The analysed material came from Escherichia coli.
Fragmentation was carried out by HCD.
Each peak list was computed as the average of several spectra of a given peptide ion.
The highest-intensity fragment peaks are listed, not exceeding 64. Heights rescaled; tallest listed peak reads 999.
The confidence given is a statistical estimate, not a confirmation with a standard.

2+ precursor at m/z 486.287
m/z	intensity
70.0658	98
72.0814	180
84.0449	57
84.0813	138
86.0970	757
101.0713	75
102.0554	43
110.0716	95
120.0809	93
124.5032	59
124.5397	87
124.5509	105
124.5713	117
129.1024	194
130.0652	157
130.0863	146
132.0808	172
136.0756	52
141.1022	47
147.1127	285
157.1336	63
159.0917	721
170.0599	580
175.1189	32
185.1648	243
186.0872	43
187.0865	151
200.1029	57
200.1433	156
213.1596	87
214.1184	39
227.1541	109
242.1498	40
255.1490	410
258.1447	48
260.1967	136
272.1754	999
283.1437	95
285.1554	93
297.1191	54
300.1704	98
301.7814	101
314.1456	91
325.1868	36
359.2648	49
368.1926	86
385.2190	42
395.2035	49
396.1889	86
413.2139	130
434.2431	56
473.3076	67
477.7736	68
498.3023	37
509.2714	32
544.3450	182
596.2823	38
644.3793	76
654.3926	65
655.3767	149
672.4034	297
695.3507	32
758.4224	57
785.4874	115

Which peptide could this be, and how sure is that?
WIQANVLK, 0.99

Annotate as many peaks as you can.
{"272.1754": "a(2)", "86.0970": "immonium L/I", "159.0917": "immonium W", "672.4034": "y(6)", "147.1127": "y(1)", "185.1648": "internal VL-CO", "129.1024": "y(1)-H2O", "544.3450": "y(5)", "72.0814": "immonium V", "655.3767": "y(6)-NH3", "130.0863": "y(1)-NH3", "84.0813": "immonium K-NH3", "260.1967": "y(2)", "413.2139": "internal QANV", "785.4874": "y(7)", "300.1704": "b(2)", "285.1554": "internal ANV", "314.1456": "internal QAN", "213.1596": "internal VL", "101.0713": "immonium Q", "477.7736": "precursor-NH3²⁺", "473.3076": "y(4)", "200.1029": "internal QA", "84.0449": "immonium Q-NH3", "359.2648": "y(3)", "186.0872": "internal AN", "242.1498": "internal IQ", "214.1184": "internal NV", "596.2823": "b(5)-NH3", "695.3507": "b(6)-NH3"}

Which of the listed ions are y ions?
y1, y2, y3, y4, y5, y6 and y7.

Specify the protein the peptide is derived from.
TraT complement resistance protein (traT, P13979), residues 94 to 101.

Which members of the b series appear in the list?
b2.